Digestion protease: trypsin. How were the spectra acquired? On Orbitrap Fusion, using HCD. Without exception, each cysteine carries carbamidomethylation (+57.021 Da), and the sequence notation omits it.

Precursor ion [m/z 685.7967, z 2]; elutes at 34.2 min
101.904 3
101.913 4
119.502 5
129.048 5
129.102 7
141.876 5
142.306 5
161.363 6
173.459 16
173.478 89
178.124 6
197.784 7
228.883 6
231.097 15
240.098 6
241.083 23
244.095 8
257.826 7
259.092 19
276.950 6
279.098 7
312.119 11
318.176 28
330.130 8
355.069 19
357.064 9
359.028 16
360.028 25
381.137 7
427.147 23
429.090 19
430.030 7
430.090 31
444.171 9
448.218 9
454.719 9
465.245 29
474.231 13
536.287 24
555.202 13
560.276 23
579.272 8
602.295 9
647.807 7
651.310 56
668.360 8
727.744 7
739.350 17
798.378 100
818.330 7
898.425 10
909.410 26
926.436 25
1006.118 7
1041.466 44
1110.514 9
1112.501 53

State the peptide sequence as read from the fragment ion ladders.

For precursor m/z 685.7967 and charge 2+: neutral mass 1369.579 Da.

The y-ion series, read from the C-terminus, with a start of 19.018 (water plus a proton):
y? 318.176: +299.158 = a gap that fits L/I + W (order open)
y? 465.245: +147.069 = F
y? 536.287: +71.042 = A
y? 651.310: +115.023 = D
y? 798.378: +147.068 = F
y? 926.436: +128.058 = Q
y? 1041.466: +115.030 = D
y? 1112.501: +71.035 = A
The gap from the last y ion to the whole peptide (MH+) is 258.09, which corresponds to possibly E + E

b series, reading in from the N-terminus, initial value a proton (1.007):
b2 259.092: +258.085 = possibly E + E
b3 330.130: +71.038 = A

Result: {258.085}ADQFDAF{299.158}, incomplete where a mass is shown.

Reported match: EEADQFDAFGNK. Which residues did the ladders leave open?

EE weighs 258.085, for the gap of 258.085.
GNK weighs 299.159, for the gap of 299.158.
Whole peptide: calculated 1369.579 Da, measured 1369.579.

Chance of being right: 99%
Identified fragments:
129.10 y1-H2O
231.10 a2
241.08 b2-H2O
259.09 b2
312.12 b3-H2O
318.18 y3
330.13 b3
427.15 b4-H2O
444.17 int(EADQ)
448.22 y4-NH3
454.72 y8-H2O++
465.25 y4
536.29 y5
555.20 b5-H2O
651.31 y6
798.38 y7
909.41 y8-NH3
926.44 y8
1041.47 y9
1112.50 y10